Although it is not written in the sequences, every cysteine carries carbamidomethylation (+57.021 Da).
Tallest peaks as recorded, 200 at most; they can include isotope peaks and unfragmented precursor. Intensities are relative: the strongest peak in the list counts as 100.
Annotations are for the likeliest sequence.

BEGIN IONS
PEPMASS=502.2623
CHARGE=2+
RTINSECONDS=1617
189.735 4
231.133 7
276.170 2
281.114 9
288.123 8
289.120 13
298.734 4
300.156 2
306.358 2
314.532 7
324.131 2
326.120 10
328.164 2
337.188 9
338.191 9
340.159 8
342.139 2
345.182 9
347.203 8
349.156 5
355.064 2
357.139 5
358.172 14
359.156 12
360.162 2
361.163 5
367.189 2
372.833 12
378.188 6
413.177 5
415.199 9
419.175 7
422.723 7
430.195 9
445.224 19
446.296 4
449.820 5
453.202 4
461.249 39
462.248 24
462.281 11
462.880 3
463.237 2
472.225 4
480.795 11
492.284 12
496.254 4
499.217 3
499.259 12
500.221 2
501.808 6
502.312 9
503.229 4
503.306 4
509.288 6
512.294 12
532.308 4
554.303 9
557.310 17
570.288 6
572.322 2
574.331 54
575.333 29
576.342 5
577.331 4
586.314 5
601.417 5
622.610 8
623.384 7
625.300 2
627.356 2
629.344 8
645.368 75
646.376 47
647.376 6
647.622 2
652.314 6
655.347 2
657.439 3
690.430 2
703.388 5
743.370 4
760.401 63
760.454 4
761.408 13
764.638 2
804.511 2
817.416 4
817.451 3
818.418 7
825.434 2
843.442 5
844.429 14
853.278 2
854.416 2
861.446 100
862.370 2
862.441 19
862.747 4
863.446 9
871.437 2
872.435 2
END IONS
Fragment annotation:
300.156,internal DAL
359.156,b3
360.162,b3 M+1
430.195,b4
461.249,y3
462.248,y3 M+1
557.310,y4-NH3
574.331,y4
575.333,y4 M+1
645.368,y5
646.376,y5 M+1
647.376,y5 M+2
743.370,y6-NH3
760.401,y6
761.408,y6 M+1
What it could be:
#1 DKDALWQK: 0.80
#2 anything else: 0.20
Precursor neutral mass: 1002.510 Da

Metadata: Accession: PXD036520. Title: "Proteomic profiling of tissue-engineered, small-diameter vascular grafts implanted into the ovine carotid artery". In terms of species, the sample is from Ovis aries. Protease: trypsin. For these measurements the instrument was timsTOF Pro.